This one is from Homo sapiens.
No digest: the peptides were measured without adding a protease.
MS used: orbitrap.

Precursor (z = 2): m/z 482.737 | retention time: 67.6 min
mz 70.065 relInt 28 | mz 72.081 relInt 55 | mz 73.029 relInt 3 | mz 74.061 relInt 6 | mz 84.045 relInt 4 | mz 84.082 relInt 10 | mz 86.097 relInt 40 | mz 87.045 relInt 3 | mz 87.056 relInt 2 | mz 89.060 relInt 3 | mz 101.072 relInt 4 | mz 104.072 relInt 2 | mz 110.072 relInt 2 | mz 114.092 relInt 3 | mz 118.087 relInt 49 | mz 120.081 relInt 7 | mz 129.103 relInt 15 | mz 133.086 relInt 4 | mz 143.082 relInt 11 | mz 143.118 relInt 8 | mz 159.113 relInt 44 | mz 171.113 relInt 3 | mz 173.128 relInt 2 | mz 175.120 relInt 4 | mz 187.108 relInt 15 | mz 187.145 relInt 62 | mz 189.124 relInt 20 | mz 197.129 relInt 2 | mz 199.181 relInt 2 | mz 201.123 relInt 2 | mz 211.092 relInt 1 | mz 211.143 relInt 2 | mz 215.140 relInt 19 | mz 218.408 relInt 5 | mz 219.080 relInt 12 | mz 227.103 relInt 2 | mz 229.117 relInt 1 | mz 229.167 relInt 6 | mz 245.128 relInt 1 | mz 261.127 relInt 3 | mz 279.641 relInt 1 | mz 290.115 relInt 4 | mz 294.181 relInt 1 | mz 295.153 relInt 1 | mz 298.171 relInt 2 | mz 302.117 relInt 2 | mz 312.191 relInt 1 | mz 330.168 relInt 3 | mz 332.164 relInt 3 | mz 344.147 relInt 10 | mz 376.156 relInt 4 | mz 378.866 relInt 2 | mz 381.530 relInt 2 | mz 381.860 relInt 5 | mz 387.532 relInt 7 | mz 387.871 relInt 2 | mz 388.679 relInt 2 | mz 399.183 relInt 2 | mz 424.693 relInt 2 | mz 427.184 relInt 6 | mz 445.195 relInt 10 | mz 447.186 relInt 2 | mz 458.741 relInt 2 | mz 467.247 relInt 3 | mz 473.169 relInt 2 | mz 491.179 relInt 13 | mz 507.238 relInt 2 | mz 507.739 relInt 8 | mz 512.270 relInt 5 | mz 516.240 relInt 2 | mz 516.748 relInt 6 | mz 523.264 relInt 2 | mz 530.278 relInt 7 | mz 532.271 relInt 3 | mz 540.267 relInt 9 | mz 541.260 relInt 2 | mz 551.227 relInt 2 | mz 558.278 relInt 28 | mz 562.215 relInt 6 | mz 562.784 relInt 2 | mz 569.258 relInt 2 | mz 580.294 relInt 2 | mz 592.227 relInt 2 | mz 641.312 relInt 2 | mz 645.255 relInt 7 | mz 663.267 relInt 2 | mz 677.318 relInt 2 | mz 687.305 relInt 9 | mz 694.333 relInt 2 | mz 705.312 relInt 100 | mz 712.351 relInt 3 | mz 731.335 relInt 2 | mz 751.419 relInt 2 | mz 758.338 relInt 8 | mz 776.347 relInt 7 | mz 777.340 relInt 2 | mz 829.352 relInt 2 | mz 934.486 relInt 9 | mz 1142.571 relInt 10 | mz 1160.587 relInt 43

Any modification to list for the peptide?
Yes, modified as follows: oxidation on M6.

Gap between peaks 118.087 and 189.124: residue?
It works out to 71.037, which fits alanine (A) (residue mass 71.037).

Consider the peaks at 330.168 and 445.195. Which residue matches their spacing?
The two peaks differ by 115.027; this matches aspartate (D), residue mass 115.027.

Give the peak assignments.
72.081 -> V immonium, 74.061 -> a1, 86.097 -> L/I immonium, 118.087 -> y1, 143.082 -> internal-AA, 171.113 -> y2-H2O, 187.145 -> a2, 189.124 -> y2, 197.129 -> b2-H2O, 201.123 -> internal-LD-CO, 215.140 -> b2, 219.080 -> internal-M(ox)A, 229.117 -> internal-LD, 261.127 -> internal-IM(ox), 330.168 -> b3, 332.164 -> internal-IM(ox)A, 344.147 -> internal-LDD, 376.156 -> internal-DIM(ox), 427.184 -> b4-H2O, 445.195 -> b4, 491.179 -> internal-DDIM(ox), 540.267 -> b5-H2O, 558.278 -> b5, 641.312 -> b6-CH4SO, 677.318 -> a6, 687.305 -> b6-H2O, 705.312 -> b6, 712.351 -> b7-CH4SO, 758.338 -> b7-H2O, 776.347 -> b7

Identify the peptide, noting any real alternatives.
#1 TLDDIM(ox)AAV: confident